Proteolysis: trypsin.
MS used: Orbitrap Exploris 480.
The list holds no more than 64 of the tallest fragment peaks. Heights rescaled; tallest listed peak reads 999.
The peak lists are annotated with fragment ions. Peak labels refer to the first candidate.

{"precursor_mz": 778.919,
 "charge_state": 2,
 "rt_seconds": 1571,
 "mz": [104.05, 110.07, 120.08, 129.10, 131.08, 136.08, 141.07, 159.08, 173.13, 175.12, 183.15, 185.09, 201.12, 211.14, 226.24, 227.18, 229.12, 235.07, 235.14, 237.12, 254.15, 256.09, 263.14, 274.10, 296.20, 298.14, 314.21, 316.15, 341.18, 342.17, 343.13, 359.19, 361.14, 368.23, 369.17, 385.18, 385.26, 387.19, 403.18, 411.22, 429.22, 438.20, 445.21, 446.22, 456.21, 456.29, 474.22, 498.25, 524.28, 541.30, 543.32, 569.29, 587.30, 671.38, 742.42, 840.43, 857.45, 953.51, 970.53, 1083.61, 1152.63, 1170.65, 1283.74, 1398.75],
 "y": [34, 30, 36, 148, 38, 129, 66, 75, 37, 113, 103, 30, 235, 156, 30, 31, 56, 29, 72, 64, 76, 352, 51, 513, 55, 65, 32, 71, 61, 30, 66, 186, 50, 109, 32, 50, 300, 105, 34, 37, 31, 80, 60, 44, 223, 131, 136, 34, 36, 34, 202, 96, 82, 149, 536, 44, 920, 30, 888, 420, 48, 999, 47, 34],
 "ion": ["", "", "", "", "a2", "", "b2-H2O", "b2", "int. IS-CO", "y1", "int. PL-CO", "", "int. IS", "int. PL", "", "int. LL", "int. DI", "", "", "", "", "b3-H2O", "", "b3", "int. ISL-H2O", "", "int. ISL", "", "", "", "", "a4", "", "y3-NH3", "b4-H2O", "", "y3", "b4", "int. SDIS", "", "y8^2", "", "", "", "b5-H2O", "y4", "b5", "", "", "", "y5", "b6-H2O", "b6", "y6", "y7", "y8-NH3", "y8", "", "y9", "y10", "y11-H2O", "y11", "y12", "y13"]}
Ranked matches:
#1 ASDISLLDAQSAPLR | near certain
Mods: none
Calculated monoisotopic mass: 1555.8206 Da
Matched intensity: 84%
Backbone bonds with an ion: 12 of 14
Taxon: Bos taurus
Measured neutral mass: 1555.823 Da
Peptide ends: one end was not made by the enzyme
Residues whose order the peaks leave open: A1-S2, P13-L14